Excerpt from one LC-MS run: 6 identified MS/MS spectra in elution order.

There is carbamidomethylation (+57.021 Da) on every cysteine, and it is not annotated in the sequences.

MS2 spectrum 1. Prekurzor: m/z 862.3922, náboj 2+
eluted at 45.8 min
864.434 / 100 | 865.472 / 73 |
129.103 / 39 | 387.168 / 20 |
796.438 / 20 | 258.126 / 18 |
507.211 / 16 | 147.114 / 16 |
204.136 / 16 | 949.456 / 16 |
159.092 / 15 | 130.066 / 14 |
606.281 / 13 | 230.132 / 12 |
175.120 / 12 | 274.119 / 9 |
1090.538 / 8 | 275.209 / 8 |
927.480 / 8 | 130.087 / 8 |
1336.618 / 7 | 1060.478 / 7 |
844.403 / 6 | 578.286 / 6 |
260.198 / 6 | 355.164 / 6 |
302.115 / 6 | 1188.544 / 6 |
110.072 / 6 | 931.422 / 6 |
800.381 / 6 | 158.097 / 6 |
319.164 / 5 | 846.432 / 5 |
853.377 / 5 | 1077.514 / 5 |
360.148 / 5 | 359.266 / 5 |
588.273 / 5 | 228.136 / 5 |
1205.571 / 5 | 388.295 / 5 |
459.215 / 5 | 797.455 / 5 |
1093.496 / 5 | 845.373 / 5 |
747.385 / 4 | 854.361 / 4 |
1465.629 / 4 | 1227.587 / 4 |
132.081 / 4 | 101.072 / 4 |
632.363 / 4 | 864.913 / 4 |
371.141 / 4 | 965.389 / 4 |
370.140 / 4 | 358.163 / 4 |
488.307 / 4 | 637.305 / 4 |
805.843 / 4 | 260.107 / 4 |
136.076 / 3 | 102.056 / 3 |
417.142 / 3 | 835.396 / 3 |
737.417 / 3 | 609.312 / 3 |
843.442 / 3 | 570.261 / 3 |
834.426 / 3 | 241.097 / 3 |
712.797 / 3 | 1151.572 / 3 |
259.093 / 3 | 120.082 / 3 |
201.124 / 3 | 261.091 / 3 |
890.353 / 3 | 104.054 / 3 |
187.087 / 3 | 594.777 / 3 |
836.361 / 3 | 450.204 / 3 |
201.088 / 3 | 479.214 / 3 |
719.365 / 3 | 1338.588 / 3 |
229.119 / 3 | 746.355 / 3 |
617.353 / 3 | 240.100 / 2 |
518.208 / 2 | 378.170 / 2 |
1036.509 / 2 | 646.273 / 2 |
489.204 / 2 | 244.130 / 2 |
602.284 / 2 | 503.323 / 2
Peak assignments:
ion	m/z
y1-H2O	129.103
b3	387.168
b2	258.126
y1	147.114
y8	949.456
imm(W)	159.092
a2	230.132
y2	275.209
y1-NH3	130.087
y11	1336.618
y9-NH3	1060.478
y7-H2O	844.403
y10-NH3	1188.544
p-NH3++	853.377
y9	1077.514
y10	1205.571
y3	388.295
y6	747.385
y12	1465.629
imm(Q)	101.072
y5	632.363
internal-EDL	358.163
imm(E)	102.056
imm(M)	104.054
y10-NH3++	594.777
b4	518.208
b5	646.273
y4	503.323
Peptide: WAEMQQSDDEDLKK as its M+1 isotope (99%)
Calculated monoisotopic mass: 1721.7567 Da
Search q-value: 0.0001
Source protein: Cytochrome c oxidase assembly protein COX20, mitochondrial (CAALFM_C702480WA, Q5AH72)
Residues: 150-163
Protein's organism: Candida albicans

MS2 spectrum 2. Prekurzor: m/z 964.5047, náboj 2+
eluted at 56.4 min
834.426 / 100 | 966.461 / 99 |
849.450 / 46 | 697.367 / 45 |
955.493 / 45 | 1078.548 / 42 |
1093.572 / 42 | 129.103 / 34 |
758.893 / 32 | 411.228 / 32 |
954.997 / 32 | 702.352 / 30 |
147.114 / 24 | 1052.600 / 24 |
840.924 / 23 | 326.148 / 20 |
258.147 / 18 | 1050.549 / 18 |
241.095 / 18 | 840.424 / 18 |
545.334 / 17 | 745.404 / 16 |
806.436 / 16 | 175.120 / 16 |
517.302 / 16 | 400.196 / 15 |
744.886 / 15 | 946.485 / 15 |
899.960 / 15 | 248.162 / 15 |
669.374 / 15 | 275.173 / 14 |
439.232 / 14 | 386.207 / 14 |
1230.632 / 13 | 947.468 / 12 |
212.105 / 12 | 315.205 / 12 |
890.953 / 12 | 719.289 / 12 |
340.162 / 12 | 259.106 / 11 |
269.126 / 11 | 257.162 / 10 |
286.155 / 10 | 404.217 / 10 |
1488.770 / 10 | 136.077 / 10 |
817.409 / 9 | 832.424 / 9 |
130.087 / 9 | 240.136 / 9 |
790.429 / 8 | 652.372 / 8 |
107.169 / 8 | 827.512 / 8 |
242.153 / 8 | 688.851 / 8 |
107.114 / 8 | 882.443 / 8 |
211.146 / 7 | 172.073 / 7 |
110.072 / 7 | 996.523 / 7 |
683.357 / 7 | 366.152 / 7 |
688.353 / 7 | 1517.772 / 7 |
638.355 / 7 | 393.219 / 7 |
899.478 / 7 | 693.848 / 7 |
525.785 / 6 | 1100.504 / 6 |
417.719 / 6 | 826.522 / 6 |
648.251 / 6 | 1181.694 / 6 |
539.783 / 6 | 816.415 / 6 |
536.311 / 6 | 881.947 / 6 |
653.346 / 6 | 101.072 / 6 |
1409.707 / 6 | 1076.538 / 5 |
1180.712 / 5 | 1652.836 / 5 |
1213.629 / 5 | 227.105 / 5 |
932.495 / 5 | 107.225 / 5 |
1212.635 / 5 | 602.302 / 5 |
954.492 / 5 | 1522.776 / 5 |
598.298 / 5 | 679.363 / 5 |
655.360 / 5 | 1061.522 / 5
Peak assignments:
ion	m/z
b7	834.426
y7	849.450
b6	697.367
p-NH3++	955.493
b9	1078.548
y9	1093.572
y1-H2O	129.103
b13++	758.893
y3	411.228
p-H2O++	954.997
b12++	702.352
y1	147.114
b14++ isotope	840.924
internal-PNN	326.148
a9	1050.549
b14++	840.424
a7	806.436
b3	400.196
y2	248.162
a6	669.374
internal-PNNI	439.232
y10	1230.632
internal-NP	212.105
b15++	890.953
b2-NH3	269.126
b2	286.155
imm(Y)	136.077
b7-NH3	817.409
y7-NH3	832.424
y1-NH3	130.087
b15-NH3++	882.443
imm(H)	110.072
y8	996.523
internal-PFPNNI	683.357
y5	638.355
y3-H2O	393.219
y15++	899.478
b9++	539.783
b7-H2O	816.415
b15-H2O++	881.947
y9-NH3	1076.538
y10-H2O isotope	1213.629
y10-H2O	1212.635
b5	598.298
b6-H2O	679.363
b9-NH3	1061.522
Peptide: ERNPTVHPFPNNIYTK as its M+1 isotope (99%)
Calculated monoisotopic mass: 1925.9748 Da
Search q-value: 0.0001
Source protein: Mitochondrial 37S ribosomal protein MRPS35 (CAALFM_C205300CA, A0A1D8PHE0)
Residues: 94-109
Protein's organism: Candida albicans

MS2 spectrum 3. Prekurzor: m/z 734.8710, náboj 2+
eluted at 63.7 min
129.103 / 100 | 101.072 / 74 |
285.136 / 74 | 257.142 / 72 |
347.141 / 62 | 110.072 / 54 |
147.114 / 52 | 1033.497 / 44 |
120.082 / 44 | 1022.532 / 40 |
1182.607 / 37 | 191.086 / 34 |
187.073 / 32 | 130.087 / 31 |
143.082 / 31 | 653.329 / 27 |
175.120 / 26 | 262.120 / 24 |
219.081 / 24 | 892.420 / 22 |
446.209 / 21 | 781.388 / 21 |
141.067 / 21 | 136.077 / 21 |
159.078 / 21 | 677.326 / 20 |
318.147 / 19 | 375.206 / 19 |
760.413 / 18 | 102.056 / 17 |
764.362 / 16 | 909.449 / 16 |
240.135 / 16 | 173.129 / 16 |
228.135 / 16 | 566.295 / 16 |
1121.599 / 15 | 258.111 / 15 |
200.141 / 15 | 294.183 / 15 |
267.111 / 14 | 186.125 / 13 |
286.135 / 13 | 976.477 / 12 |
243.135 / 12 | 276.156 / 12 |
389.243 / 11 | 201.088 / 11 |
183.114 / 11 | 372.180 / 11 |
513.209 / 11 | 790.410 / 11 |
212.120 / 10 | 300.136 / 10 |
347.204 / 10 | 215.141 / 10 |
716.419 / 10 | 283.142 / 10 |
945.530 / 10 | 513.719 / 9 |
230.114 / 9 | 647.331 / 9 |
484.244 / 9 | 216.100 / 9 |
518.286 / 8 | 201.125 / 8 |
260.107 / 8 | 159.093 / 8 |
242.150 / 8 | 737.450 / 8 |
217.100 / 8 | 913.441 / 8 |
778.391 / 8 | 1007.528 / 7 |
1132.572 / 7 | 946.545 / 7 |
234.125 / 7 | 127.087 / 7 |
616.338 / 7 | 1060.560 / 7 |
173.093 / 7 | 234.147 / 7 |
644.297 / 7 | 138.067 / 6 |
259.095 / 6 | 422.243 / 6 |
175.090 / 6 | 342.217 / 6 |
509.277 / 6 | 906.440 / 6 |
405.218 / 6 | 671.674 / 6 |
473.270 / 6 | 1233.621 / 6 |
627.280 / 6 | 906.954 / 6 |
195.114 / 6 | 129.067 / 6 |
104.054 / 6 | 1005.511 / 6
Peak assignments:
ion	m/z
y1-H2O	129.103
imm(Q)	101.072
b3	347.141
y1	147.114
imm(F)	120.082
y9	1022.532
a2	191.086
y1-NH3	130.087
y6	653.329
b2	219.081
y8-NH3	892.420
b4	446.209
y7	781.388
y7-NH3	764.362
y8	909.449
y5	566.295
y10	1121.599
y2	294.183
y3	422.243
y4	509.277
y3-NH3	405.218
imm(M)	104.054
y9-NH3	1005.511
Peptide: SMQVLQQSGSQFK as its M+1 isotope (99%)
Calculated monoisotopic mass: 1466.7188 Da
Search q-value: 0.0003
Source protein: SAM complex subunit (SAM50, A0A1D8PKC1)
Residues: 275-287
Protein's organism: Candida albicans

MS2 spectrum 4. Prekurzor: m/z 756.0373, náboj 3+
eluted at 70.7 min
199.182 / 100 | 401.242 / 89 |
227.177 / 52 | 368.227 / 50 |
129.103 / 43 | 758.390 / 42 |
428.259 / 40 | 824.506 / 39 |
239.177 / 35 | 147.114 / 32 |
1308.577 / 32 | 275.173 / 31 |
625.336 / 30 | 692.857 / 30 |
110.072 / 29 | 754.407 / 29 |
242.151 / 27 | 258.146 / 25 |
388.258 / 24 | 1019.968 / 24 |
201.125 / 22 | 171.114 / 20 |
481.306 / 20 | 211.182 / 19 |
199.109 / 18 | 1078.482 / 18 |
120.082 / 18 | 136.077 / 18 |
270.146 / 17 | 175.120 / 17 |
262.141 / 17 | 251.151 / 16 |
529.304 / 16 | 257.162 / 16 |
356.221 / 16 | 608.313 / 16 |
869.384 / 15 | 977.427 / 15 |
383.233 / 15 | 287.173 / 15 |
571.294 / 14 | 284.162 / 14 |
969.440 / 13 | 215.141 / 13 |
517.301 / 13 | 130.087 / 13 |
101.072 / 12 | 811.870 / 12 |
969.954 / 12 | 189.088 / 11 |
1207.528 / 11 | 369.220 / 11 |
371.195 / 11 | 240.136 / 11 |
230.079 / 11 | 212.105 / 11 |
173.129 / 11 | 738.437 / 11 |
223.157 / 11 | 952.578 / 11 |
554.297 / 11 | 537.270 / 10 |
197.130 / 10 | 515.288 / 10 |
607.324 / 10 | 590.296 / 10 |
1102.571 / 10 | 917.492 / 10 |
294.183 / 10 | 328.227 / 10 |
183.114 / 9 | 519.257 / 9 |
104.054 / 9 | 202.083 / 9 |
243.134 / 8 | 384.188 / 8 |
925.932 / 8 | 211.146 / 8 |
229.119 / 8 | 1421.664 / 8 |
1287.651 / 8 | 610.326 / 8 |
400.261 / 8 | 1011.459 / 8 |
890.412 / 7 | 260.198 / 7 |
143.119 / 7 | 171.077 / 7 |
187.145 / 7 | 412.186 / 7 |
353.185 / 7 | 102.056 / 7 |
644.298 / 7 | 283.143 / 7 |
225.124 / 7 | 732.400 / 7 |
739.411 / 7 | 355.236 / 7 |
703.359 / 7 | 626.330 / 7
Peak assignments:
ion	m/z
a2	199.182
b2	227.177
y1-H2O	129.103
y1	147.114
y11	1308.577
y18++	1019.968
y9	1078.482
y2	262.141
y15++	869.384
y8	977.427
y17++	969.440
y1-NH3	130.087
y14++	811.870
y3++	189.088
y10	1207.528
b3	328.227
y16++	925.932
y12	1421.664
y18-NH3++	1011.459
y7	890.412
imm(E)	102.056
y5-H2O	644.298
b7-H2O	739.411
Peptide: LLTSLDNSITETSNNERDDK as its M+1 isotope (99%)
Calculated monoisotopic mass: 2264.0768 Da
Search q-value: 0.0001
Source protein: Eukaryotic translation initiation factor 3 subunit C (NIP1, Q5AML1)
Residues: 154-173
Protein's organism: Candida albicans

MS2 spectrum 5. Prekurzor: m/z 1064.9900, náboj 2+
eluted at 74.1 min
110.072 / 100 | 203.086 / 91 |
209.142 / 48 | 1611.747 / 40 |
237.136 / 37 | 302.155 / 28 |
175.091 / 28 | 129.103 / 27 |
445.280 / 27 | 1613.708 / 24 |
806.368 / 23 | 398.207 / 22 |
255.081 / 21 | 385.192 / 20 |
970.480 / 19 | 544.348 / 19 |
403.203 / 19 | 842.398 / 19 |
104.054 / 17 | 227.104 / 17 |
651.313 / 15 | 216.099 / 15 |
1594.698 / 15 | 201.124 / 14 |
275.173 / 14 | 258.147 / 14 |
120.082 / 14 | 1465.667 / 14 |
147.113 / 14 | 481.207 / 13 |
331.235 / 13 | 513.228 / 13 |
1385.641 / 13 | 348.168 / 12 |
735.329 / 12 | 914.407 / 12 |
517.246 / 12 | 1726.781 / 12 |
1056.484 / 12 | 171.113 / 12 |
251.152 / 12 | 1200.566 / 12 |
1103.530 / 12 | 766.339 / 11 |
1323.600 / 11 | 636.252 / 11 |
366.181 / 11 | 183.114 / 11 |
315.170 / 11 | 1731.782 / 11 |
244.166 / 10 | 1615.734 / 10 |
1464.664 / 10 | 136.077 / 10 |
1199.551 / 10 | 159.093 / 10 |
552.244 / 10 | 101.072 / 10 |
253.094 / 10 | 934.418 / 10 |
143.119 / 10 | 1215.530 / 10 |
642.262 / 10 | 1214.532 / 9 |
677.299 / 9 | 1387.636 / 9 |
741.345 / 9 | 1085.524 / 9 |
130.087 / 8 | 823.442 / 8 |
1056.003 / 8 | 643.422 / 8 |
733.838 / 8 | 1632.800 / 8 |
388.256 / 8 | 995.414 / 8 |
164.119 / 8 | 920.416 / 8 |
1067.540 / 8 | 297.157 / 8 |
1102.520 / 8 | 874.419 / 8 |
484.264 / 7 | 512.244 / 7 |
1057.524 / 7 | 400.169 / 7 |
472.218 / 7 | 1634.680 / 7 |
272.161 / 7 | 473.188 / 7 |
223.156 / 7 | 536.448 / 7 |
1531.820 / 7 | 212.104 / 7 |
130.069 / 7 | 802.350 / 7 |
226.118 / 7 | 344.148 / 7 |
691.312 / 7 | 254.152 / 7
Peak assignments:
ion	m/z
imm(H)	110.072
b2	203.086
y13	1611.747
b3	302.155
a2	175.091
y13++	806.368
y3	398.207
b4-H2O	385.192
y8	970.480
b4	403.203
y7	842.398
imm(M)	104.054
y13-NH3	1594.698
internal-EVDH	481.207
y4	513.228
y11	1385.641
b5	517.246
internal-DHI	366.181
internal-VTN	315.170
b14	1615.734
y10	1199.551
imm(W)	159.093
b16++	934.418
b12	1387.636
y6	741.345
y9	1085.524
internal-VTN-H2O	297.157
internal-AVT	272.161
internal-EVD	344.148
internal-AVT-H2O	254.152
Peptide: MAVTNPEWNDKTEVDHIE as its M+1 isotope (99%)
Calculated monoisotopic mass: 2126.9579 Da
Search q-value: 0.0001
Source protein: Hgt19p (HGT19, Q5A7L9)
Residues: 613-630
Protein's organism: Candida albicans

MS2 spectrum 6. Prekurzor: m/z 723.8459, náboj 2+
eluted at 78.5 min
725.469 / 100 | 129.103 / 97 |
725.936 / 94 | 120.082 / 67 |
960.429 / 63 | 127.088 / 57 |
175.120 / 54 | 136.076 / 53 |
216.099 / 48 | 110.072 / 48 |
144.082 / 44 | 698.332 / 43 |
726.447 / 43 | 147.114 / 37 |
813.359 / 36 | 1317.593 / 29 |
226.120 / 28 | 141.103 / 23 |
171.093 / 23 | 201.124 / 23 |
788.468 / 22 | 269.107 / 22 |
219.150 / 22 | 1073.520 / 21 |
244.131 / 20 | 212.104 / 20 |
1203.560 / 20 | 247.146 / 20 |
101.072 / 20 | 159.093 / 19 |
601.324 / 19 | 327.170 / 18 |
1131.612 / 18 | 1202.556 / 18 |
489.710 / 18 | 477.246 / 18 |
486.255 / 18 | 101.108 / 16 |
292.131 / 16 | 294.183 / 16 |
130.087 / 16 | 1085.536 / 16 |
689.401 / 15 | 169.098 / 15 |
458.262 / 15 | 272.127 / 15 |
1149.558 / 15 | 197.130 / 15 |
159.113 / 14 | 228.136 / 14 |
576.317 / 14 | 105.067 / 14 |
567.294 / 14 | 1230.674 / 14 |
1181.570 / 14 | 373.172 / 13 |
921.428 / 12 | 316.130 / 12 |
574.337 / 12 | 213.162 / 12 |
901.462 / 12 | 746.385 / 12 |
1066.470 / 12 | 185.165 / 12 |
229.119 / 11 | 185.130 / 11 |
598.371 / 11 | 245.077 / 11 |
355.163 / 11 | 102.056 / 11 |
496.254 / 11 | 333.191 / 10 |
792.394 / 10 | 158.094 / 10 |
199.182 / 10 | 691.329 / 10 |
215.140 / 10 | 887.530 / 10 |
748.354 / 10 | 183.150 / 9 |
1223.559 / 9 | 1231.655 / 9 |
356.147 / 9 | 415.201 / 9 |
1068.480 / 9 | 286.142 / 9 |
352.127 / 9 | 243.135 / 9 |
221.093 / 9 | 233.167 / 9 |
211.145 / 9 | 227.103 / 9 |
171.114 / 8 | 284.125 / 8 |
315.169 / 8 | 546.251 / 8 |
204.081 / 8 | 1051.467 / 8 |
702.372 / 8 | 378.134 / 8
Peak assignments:
ion	m/z
imm(F)	120.082
y8	960.429
y1	175.120
imm(Y)	136.076
y6	698.332
y7	813.359
y11	1317.593
b2-H2O	226.120
y9	1073.520
b2	244.131
y10 isotope	1203.560
y10	1202.556
b4	486.255
a1	101.108
a4	458.262
y5	567.294
b3	373.172
b3-H2O	355.163
imm(E)	102.056
y4	496.254
y3	333.191
y1-NH3	158.094
b6	748.354
b3-NH3	356.147
b2-NH3	227.103
Peptide: KDEIFDMAYTGR as its M+1 isotope (99%)
Calculated monoisotopic mass: 1444.6657 Da
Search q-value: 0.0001
Source protein: V-type proton ATPase subunit a (VPH1, Q59R99)
Residues: 445-456
Protein's organism: Candida albicans

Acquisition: Derived from Candida albicans. Recorded for this sample: material: isolated mitochondria; extract: FASP trypsin digest. Digestion protease: trypsin. MS2 spectra: HCD, acquired on LTQ Orbitrap Elite.